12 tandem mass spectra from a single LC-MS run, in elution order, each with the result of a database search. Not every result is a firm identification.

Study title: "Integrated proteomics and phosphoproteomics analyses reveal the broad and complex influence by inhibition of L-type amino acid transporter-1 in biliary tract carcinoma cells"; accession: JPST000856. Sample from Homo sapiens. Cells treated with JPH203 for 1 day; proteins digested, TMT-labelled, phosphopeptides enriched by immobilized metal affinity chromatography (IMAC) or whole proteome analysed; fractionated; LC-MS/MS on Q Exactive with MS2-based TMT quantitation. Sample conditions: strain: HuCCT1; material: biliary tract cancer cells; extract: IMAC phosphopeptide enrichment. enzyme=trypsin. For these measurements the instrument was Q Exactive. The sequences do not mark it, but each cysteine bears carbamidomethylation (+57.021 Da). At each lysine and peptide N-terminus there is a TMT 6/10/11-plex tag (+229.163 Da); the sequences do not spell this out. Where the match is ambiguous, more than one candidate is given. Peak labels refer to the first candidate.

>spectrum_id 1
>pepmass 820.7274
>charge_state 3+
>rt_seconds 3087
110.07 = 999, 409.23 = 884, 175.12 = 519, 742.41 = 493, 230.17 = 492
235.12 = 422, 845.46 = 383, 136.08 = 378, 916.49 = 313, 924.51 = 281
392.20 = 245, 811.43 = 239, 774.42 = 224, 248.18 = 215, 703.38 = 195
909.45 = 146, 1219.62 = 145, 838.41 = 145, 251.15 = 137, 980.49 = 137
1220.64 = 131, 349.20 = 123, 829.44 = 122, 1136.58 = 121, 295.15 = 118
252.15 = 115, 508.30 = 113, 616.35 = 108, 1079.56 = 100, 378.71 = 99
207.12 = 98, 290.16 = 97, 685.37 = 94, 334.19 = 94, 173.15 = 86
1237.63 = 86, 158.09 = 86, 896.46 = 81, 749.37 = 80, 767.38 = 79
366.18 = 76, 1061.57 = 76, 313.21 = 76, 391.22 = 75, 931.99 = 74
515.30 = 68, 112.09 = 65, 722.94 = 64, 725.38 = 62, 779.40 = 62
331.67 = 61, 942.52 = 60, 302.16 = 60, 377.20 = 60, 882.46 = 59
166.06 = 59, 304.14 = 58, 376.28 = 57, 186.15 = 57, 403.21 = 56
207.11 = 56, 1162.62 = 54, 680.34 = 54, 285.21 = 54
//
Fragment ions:
175.12 → y1
409.23 → y3
508.30 → y4
742.41 → y6
377.20 → b1
680.34 → b4
767.38 → b5
838.41 → b6
909.45 → b7
980.49 → b8
158.09 → y1-NH3
295.15 → y2-NH3
391.22 → y3-H2O
392.20 → y3-NH3
725.38 → y6-NH3
811.43 → y7-H3PO4
924.51 → y8-H3PO4
1061.57 → y9-H3PO4
1162.62 → y10-H3PO4
515.30 → b3-CH4SO
616.35 → b4-CH4SO
703.38 → b5-CH4SO
749.37 → b5-H2O
774.42 → b6-CH4SO
845.46 → b7-CH4SO
916.49 → b8-CH4SO
1136.58 → b10-CH4SO
207.12 → internal PH-CO
235.12 → internal PH
251.15 → internal HL
334.19 → internal PHV
110.07 → immonium H
112.09 → immonium R-NH3
136.08 → immonium Y
230.17 → intact tag
Leading candidate: M(+15.99)TTTSAAAYGTHLS(+79.97)PHVPHR - 85% / M(+15.99)TTTSAAAYGT(+79.97)HLSPHVPHR - 10%
The doubt is over which residue is modified.

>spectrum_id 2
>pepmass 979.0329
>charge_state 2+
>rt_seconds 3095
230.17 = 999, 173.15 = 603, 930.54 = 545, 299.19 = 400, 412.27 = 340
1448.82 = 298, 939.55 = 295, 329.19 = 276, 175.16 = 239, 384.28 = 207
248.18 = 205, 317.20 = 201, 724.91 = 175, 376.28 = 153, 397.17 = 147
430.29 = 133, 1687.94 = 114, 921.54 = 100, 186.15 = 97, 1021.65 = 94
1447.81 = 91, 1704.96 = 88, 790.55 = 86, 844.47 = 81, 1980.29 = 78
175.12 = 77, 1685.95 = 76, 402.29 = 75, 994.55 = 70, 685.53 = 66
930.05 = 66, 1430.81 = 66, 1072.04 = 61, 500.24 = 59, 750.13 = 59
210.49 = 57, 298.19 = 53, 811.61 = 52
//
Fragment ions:
376.28 → y1
790.55 → y3
1447.81 → y10
397.17 → b1
412.27 → b2-H3PO4
930.05 → precursor-H3PO4(2+)
230.17 → intact tag
Leading candidate: S(+79.97)LPAEEGSSGKK - 90%

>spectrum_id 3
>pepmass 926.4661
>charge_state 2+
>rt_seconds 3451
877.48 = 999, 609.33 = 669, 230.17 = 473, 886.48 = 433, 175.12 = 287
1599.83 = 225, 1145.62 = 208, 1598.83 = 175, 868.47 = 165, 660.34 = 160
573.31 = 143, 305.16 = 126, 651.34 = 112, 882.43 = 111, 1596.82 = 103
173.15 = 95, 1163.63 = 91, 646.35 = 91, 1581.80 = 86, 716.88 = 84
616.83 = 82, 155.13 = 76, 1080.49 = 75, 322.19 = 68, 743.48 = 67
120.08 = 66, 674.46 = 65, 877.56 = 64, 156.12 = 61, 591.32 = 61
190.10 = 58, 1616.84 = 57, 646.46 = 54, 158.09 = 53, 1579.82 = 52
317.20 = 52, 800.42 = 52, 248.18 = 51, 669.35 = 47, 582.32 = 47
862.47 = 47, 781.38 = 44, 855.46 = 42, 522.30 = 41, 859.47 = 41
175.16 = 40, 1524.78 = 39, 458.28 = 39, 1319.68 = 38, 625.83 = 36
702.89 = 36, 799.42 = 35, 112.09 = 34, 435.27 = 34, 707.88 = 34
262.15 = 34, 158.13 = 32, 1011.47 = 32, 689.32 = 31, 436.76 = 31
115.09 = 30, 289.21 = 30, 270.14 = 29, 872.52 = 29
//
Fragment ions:
175.12 → y1
322.19 → y2
435.27 → y3
522.30 → y4
609.33 → y5
781.38 → y7
882.43 → y8
1011.47 → y9
317.20 → b1
674.46 → b2
158.09 → y1-NH3
305.16 → y2-NH3
591.32 → y5-H2O
1080.49 → y10-H3PO4
743.48 → b3-H3PO4
872.52 → b4-H3PO4
1145.62 → b7-H3PO4
573.31 → b7-H3PO4(2+)
616.83 → b8-H3PO4(2+)
1319.68 → b9-H3PO4
660.34 → b9-H3PO4(2+)
716.88 → b10-H3PO4(2+)
289.21 → a1
646.46 → a2
877.48 → precursor-H3PO4(2+)
112.09 → immonium R-NH3
120.08 → immonium F
230.17 → intact tag
Leading candidate: SKS(+79.97)ETGDSSIFR - 99%

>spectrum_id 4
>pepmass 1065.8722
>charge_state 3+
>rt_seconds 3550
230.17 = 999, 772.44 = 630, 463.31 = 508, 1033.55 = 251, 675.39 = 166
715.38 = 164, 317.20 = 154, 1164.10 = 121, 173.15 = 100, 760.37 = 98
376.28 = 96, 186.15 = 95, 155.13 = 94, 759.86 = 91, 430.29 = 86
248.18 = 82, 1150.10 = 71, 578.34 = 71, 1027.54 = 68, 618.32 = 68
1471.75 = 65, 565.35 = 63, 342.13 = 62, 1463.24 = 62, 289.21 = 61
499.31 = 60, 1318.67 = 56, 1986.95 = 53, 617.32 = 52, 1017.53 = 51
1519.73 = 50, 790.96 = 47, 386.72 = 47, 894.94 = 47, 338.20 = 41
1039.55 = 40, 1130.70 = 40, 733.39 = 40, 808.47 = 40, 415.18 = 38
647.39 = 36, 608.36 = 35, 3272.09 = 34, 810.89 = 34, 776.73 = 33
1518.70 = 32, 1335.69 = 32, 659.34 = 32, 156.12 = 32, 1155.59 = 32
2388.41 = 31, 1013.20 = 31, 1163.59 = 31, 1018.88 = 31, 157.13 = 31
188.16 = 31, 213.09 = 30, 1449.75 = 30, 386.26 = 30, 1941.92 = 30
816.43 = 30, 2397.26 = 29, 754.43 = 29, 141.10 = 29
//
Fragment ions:
376.28 → y1
463.31 → y2
578.34 → y3
675.39 → y4
338.20 → y4(2+)
772.44 → y5
386.72 → y5(2+)
565.35 → y6(2+)
317.20 → b1
430.29 → b2
733.39 → b5
754.43 → y5-H2O
499.31 → b3-H2O
715.38 → b5-H2O
816.43 → b6-H3PO4
759.86 → b12-H3PO4(2+)
289.21 → a1
213.09 → internal PD
608.36 → internal SYK
230.17 → intact tag
760.37 → b12-H3PO4(2+) isotope
Leading candidate: SLSTDT(+79.97)SRQESDTVSYKPPDSK - 35% / SLSTDTS(+79.97)RQESDTVSYKPPDSK - 30% / SLSTDTSRQES(+79.97)DTVSYKPPDSK - 20% / SLS(+79.97)TDTSRQESDTVSYKPPDSK - 5%
The doubt is over which residue is modified.

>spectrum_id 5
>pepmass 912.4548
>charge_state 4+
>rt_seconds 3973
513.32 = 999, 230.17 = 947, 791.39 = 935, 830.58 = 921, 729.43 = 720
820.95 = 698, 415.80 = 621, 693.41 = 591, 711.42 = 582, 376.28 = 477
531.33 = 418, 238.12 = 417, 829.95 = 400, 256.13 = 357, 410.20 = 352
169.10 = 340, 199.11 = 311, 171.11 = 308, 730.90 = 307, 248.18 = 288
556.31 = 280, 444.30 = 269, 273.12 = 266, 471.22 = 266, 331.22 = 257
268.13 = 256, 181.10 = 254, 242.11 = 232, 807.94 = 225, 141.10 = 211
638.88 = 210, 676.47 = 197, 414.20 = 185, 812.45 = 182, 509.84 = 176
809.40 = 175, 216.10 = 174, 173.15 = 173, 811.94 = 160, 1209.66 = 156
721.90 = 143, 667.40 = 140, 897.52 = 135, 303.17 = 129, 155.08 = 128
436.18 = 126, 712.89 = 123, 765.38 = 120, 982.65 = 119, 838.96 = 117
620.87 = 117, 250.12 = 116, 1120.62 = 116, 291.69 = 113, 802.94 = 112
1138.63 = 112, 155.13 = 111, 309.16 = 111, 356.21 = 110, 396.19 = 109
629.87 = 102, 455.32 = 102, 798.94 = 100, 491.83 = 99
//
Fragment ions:
376.28 → y1
830.58 → y3
415.80 → y3(2+)
509.84 → y5(2+)
638.88 → y7(2+)
331.22 → b1
444.30 → b2
531.33 → b3
729.43 → b5
897.52 → b7
629.87 → y7-H2O(2+)
730.90 → y9-H3PO4(2+)
829.95 → y11-H3PO4(2+)
513.32 → b3-H2O
711.42 → b5-H2O
1138.63 → b10-H3PO4
1209.66 → b11-H3PO4
273.12 → internal SQG
414.20 → internal PTSQ
471.22 → internal PTSQG
230.17 → intact tag
Leading candidate: TLSPTPAS(+79.97)ATAPTSQGIPTS(+79.97)DEESTPKK - 25% / TLSPTPASAT(+79.97)APTSQGIPTS(+79.97)DEESTPKK - 10% / TLS(+79.97)PTPASATAPTSQGIPTS(+79.97)DEESTPKK - 10% / TLSPT(+79.97)PASATAPTSQGIPTS(+79.97)DEESTPKK - 10%
The doubt is over which residue is modified.

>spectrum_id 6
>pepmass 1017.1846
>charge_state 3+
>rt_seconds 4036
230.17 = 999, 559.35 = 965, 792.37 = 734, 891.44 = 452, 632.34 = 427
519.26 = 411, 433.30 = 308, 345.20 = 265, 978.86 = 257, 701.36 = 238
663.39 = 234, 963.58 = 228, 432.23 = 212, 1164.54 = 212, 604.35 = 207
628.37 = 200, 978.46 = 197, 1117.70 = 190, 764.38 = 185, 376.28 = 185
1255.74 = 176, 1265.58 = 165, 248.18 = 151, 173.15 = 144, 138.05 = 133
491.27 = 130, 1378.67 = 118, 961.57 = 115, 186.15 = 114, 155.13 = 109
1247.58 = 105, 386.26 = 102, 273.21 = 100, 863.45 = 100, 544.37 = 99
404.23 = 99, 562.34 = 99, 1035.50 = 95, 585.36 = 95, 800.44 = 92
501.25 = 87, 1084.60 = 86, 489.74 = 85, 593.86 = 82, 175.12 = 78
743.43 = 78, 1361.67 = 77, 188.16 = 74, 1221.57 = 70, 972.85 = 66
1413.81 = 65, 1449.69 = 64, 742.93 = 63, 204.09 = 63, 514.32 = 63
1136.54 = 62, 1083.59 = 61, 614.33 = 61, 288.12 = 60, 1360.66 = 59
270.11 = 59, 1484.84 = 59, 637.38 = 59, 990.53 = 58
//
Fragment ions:
376.28 → y1
433.30 → y2
562.34 → y3
663.39 → y4
1117.70 → y6
559.35 → y6(2+)
345.20 → b1
432.23 → b2
519.26 → b3
632.34 → b4
792.37 → b5
891.44 → b6
1035.50 → b8
1164.54 → b9
1265.58 → b10
1378.67 → b11
593.86 → y7-H3PO4(2+)
637.38 → y8-H3PO4(2+)
501.25 → b3-H2O
614.33 → b4-H2O
1247.58 → b10-H2O
1360.66 → b11-H2O
404.23 → a2
491.27 → a3
604.35 → a4
764.38 → a5
863.45 → a6
1136.54 → a9
270.11 → internal GET-H2O
288.12 → internal GET
230.17 → intact tag
1361.67 → b11-H2O isotope
Leading candidate: DSSLCVSGETLAAGTSS(+79.97)PKTEGK - 98%

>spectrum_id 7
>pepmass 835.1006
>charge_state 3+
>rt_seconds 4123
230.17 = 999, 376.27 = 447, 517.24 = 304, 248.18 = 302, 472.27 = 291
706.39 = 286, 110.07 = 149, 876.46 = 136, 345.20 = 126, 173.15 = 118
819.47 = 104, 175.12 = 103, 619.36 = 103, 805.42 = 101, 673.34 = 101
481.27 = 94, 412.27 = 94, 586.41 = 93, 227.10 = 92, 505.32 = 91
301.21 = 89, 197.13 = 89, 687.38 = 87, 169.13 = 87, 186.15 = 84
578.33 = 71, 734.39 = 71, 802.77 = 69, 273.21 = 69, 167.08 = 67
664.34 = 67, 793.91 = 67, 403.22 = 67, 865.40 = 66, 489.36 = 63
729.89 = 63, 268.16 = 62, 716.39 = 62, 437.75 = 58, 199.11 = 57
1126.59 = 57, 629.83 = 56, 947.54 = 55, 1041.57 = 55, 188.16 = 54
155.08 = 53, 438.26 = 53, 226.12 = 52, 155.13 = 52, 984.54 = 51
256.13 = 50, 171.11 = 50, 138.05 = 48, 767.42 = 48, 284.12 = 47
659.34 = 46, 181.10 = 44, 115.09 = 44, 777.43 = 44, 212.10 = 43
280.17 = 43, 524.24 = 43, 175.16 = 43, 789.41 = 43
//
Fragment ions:
376.27 → y1
505.32 → y2
619.36 → y3
706.39 → y4
819.47 → y5
947.54 → y6
345.20 → b1
517.24 → b3
437.75 → b4(2+)
472.27 → b5-H3PO4(2+)
629.83 → b8-H3PO4(2+)
673.34 → b9-H3PO4(2+)
729.89 → b10-H3PO4(2+)
793.91 → b11-H3PO4(2+)
230.17 → intact tag
Leading candidate: DGDKS(+79.97)PMSSLQISNEK - 80% / DGDKSPMS(+79.97)SLQISNEK - 5%
The doubt is over which residue is modified.

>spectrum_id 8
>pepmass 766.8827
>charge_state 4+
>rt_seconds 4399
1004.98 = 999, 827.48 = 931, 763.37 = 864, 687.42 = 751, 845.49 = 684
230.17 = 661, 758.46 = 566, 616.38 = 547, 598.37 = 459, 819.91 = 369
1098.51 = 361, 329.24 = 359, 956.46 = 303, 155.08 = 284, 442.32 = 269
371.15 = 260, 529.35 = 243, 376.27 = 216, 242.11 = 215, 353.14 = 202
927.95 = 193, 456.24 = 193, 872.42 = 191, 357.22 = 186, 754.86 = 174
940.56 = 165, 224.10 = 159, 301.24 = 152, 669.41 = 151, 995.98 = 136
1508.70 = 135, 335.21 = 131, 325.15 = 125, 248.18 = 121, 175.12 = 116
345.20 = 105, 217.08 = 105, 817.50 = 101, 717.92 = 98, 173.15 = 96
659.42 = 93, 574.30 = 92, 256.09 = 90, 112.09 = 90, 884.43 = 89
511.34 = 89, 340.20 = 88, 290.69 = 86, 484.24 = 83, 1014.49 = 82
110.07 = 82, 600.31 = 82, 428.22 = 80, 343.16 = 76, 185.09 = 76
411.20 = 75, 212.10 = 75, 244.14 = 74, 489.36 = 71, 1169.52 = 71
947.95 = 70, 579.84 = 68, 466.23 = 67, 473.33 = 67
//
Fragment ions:
175.12 → y1
329.24 → b1
442.32 → b2
529.35 → b3
616.38 → b4
687.42 → b5
758.46 → b6
845.49 → b7
244.14 → y2-H3PO4
357.22 → y3-H3PO4
600.31 → y6-H3PO4
872.42 → y9-H3PO4
1098.51 → y11-H3PO4
763.37 → y15-H3PO4(2+)
819.91 → y16-H3PO4(2+)
884.43 → y17-H3PO4(2+)
927.95 → y18-H3PO4(2+)
956.46 → y19-H3PO4(2+)
1004.98 → y20-H3PO4(2+)
511.34 → b3-H2O
598.37 → b4-H2O
669.41 → b5-H2O
827.48 → b7-H2O
940.56 → b8-H2O
301.24 → a1
817.50 → a7
155.08 → internal PG
185.09 → internal PS
217.08 → internal SE
224.10 → internal PGS-H2O
242.11 → internal PGS
371.15 → internal PGSE
428.22 → internal PSSR
484.24 → internal PGSEL
112.09 → immonium R-NH3
230.17 → intact tag
Leading candidate: VLSSAASLPGSELPSSRPEGSQGGELS(+79.97)R - 99%

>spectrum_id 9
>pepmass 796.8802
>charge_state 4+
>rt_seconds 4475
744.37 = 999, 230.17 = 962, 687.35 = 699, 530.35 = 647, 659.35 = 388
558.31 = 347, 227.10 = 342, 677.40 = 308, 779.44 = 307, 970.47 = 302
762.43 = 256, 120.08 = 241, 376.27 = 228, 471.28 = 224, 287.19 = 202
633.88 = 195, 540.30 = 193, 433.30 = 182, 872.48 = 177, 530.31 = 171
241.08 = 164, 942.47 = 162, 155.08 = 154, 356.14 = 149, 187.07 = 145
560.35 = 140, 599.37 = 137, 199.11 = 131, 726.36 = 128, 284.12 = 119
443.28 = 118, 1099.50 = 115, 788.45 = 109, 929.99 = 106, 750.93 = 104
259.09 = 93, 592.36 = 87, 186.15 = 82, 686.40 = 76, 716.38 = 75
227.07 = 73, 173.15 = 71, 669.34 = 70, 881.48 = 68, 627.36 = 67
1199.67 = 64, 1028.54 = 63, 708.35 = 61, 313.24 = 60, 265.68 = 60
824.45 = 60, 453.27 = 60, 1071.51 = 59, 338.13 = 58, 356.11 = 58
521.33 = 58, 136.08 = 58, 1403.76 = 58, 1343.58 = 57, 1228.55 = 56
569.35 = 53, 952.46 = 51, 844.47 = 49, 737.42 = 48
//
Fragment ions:
376.27 → y1
433.30 → y2
530.35 → y3
265.68 → y3(2+)
287.19 → b1
471.28 → b3
558.31 → b4
687.35 → b5
744.37 → b6
970.47 → b8
1099.50 → b9
1228.55 → b10
1343.58 → b11
599.37 → y4-H3PO4
762.43 → y5-H3PO4
560.35 → y6-H3PO4(2+)
633.88 → y7-H3PO4(2+)
677.40 → y8-H3PO4(2+)
750.93 → y9-H3PO4(2+)
779.44 → y10-H3PO4(2+)
872.48 → y12-H3PO4(2+)
929.99 → y13-H3PO4(2+)
453.27 → b3-H2O
540.30 → b4-H2O
669.34 → b5-H2O
726.36 → b6-H2O
952.46 → b8-H2O
443.28 → a3
530.31 → a4
659.35 → a5
716.38 → a6
942.47 → a8
1071.51 → a9
155.08 → internal GP
187.07 → internal EG
199.11 → internal PE-CO
227.10 → internal PE
241.08 → internal EE-H2O
259.09 → internal EE
284.12 → internal EGP
338.13 → internal PEE-H2O
356.14 → internal PEE
521.33 → internal KY
592.36 → internal SFK
120.08 → immonium F
136.08 → immonium Y
230.17 → intact tag
Leading candidate: GPSSEGPEEEDGEGFSFKYS(+79.97)PGK - 99%

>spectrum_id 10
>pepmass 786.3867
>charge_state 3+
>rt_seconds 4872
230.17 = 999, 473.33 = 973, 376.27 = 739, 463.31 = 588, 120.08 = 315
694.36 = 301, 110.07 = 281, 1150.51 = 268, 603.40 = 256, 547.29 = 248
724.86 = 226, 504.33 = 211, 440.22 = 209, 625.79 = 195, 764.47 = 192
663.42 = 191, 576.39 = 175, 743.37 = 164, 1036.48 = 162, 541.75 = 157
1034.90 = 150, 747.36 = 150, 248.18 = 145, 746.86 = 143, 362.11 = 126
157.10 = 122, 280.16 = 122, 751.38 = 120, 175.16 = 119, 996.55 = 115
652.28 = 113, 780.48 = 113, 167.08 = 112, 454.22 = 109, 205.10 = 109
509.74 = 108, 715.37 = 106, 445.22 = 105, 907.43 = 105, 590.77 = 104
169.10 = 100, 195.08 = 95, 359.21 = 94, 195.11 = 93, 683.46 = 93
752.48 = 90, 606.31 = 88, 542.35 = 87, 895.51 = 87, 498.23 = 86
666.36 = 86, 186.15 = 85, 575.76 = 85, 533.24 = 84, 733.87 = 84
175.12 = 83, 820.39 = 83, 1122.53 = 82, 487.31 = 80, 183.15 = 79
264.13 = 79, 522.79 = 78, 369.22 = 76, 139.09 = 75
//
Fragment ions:
376.27 → y1
463.31 → y2
576.39 → y3
663.42 → y4
764.47 → y5
895.51 → y6
996.55 → y7
359.21 → b1
547.29 → b3
694.36 → b4
751.38 → b5
907.43 → b7-H3PO4
1036.48 → b8-H3PO4
1150.51 → b9-H3PO4
666.36 → a4
120.08 → immonium F
230.17 → intact tag
Leading candidate: ETSFGS(+79.97)SENITMTSLSK - 60% / ETSFGSS(+79.97)ENITMTSLSK - 40%
The doubt is over which residue is modified.

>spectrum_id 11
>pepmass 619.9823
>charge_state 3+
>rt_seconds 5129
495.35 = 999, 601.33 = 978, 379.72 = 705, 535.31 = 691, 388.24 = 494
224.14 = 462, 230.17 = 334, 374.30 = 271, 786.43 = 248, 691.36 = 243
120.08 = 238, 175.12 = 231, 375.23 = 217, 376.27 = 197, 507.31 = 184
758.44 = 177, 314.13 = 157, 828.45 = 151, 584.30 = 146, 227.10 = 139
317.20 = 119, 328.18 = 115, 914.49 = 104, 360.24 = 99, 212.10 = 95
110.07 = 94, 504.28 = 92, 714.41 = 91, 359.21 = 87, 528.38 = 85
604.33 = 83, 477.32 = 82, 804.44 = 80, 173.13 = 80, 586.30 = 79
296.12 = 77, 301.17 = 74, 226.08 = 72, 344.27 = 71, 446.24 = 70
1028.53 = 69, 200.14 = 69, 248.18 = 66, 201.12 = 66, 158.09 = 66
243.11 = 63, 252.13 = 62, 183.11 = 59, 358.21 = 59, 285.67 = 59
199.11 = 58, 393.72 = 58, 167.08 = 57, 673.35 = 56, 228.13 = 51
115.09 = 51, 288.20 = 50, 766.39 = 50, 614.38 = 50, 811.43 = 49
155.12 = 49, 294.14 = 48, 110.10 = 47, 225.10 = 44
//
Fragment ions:
175.12 → y1
288.20 → y2
375.23 → y3
504.28 → y4
601.33 → y5
301.17 → y5(2+)
714.41 → y6
828.45 → y7
317.20 → b1
388.24 → b2
535.31 → b3
158.09 → y1-NH3
358.21 → y3-NH3
584.30 → y5-NH3
811.43 → y7-NH3
604.33 → b4-H2O
691.36 → b5-H3PO4
804.44 → b6-H3PO4
360.24 → a2
507.31 → a3
173.13 → internal SL-CO
183.11 → internal SL-H2O
199.11 → internal PE-CO
200.14 → internal NI-CO
201.12 → internal SL
227.10 → internal PE
228.13 → internal NI
243.11 → internal QN
296.12 → internal PES-H2O
314.13 → internal PES
120.08 → immonium F
230.17 → intact tag
Leading candidate: SAFSS(+79.97)LQNIPESLR - 55% / SAFS(+79.97)SLQNIPESLR - 40%
The doubt is over which residue is modified.

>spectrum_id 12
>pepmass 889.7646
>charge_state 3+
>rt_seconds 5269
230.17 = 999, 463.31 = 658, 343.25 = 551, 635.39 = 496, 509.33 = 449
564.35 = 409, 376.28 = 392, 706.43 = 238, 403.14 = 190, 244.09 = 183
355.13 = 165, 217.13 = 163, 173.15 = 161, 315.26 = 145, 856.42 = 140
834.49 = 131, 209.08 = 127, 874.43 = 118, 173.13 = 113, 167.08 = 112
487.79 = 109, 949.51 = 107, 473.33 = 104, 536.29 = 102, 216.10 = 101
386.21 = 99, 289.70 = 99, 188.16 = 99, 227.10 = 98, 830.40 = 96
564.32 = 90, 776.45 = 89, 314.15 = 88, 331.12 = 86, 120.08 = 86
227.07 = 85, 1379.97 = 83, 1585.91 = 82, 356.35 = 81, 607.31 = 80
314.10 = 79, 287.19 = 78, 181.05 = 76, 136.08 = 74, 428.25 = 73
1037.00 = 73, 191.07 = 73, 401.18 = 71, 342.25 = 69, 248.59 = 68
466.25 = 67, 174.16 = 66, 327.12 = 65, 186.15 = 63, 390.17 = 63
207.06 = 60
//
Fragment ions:
376.28 → y1
463.31 → y2
564.35 → y3
635.39 → y4
706.43 → y5
834.49 → y6
949.51 → y7
343.25 → b1
607.31 → b3
509.33 → b3-H3PO4
874.43 → b6-H3PO4
315.26 → a1
216.10 → internal SQ
244.09 → internal QD
331.12 → internal SQD
120.08 → immonium F
230.17 → intact tag
Leading candidate: LPS(+79.97)PTS(+79.97)PFSSLSQDQAATSK - 75% / LPS(+79.97)PT(+79.97)SPFSSLSQDQAATSK - 15%
The doubt is over which residue is modified.